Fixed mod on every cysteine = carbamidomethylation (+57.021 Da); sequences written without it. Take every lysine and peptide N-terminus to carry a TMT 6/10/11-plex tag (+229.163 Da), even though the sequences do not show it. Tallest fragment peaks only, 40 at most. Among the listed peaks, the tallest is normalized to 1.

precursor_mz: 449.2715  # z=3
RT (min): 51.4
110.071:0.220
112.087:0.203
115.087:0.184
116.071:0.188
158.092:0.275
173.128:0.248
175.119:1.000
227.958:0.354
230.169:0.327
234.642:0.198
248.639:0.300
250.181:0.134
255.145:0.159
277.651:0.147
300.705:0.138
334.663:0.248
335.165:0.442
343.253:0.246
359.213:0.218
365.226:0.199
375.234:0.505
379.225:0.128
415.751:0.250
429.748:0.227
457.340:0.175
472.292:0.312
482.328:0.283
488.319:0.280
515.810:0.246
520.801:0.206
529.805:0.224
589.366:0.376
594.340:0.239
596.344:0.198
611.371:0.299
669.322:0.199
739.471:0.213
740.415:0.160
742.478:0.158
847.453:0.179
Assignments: 175.119 y1 +R; 375.234 y3 +SL; 488.319 y4 +I; 589.366 y5 +T; 847.453 y7 +EE; 343.253 b1 +L; 250.181 b2^2+ +R; 379.225 b4^2+ +EE; 429.748 b5^2+ +T; 529.805 b7^2+ +IS; 158.092 y1-17; 482.328 b2-17; 611.371 b3-17; 740.415 b4-17; 520.801 b7-18^2+; 112.087 immonium R-17; 230.169 tag ion
Best match: LREETISLR
Match confidence: 0.99
Modified residues: only the fixed ones
Mass error: -0.1 ppm
Share of listed intensity explained: 49%
Protein match: Rootletin, isoform D (Root, Q9VCD1)
Location: 658-666

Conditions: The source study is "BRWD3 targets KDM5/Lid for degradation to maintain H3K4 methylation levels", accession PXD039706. The sample under study is from Drosophila melanogaster. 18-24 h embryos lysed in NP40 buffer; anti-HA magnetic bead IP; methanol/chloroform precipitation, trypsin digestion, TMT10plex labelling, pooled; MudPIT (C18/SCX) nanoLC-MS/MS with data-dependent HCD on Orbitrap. Conditions of this sample: material: embryos; time: 18-24 h after egg laying; extract: anti-HA immunoprecipitation; mixed conditions: BRWD3-HA IP and Oregon-R control IP, 3 replicates each. Digest: trypsin. Measured on Orbitrap Fusion (HCD).